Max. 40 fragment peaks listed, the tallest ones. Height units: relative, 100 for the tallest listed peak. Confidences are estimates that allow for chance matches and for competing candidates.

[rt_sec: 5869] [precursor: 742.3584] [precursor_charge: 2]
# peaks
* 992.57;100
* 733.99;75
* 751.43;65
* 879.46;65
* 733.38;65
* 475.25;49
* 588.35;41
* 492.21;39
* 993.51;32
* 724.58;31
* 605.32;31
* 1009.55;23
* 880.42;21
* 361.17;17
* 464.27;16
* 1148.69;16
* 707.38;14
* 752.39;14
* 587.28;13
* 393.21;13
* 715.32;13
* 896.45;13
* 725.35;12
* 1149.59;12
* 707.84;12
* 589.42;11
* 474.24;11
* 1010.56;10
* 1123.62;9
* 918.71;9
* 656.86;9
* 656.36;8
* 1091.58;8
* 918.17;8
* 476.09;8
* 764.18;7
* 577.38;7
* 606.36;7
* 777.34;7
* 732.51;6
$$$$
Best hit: DGYGVLQYINGER (0.99)
Modifications: none
Chemical formula: C65H98N18O22
Theoretical neutral mass: 1482.7103 Da
Precursor error: -5.4 ppm
Bonds covered: 9 of 12
Species: Prymnesium parvum
Order not fixed by the main ion series: D1-G2, G11-R13
Fragment ions: 361.17 (y3), 393.21 (b4), 464.27 (a5), 474.24 (b5-H2O), 475.25 (y4), 476.09 (y4 isotope), 492.21 (b5), 577.38 (a6), 587.28 (b6-H2O), 588.35 (y5), 589.42 (y5 isotope), 605.32 (b6), 606.36 (b6 isotope), 656.36 (y11++), 715.32 (b7-H2O), 751.43 (y6), 752.39 (y6 isotope), 879.46 (y7), 880.42 (y7 isotope), 896.45 (b8), 992.57 (y8), 993.51 (y8 isotope), 1009.55 (b9), 1010.56 (b9 isotope), 1091.58 (y9), 1123.62 (b10), 1148.69 (y10), 1149.59 (y10 isotope)

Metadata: Material from Prymnesium parvum was analysed. Conditions of this sample: strain: 12B1; material: lyophilized cell pellet; extract: tryptic peptides (urea/SDS lysate). The peptides come from proteins digested with trypsin. Spectra from Orbitrap Fusion, fragmentation method CID. Fragment m/z values are accurate only to about 0.5.